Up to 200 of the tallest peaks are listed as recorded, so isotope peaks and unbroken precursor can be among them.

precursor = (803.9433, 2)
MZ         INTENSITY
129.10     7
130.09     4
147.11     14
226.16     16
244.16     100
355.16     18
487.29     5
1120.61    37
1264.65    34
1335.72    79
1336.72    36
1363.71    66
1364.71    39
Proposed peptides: {"RLIYATSSLDSGVPK": "probable"}
Molecular formula: C71H119N19O23
Calculated mass: 1605.8726 Da
Precursor mass error: -0.4 ppm
Matched intensity: 96%
Backbone bonds with an ion: 4 of 14
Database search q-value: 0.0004
Precursor neutral mass: 1605.872 Da
Fragment annotation:
| m/z | ion |
|---|---|
| 244.16 | y2 |
| 1335.72 | a13 |
| 1363.71 | b13 |
| 1364.71 | b13 isotope |
| 1120.61 | b10 |
| 1336.72 | a13 isotope |
| 1264.65 | b12 |
| 226.16 | y2-H2O |
| 147.11 | y1 |
| 129.10 | y1-H2O |
| 487.29 | y5 |
| 130.09 | y1-NH3 |

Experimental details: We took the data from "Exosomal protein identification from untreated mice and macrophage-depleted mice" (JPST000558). Sample from Mus musculus. Recorded for this sample: material: plasma-derived exosomes; treatment: macrophage depletion. Proteins were proteolysed with trypsin. Tandem mass spectra were obtained on Q Exactive.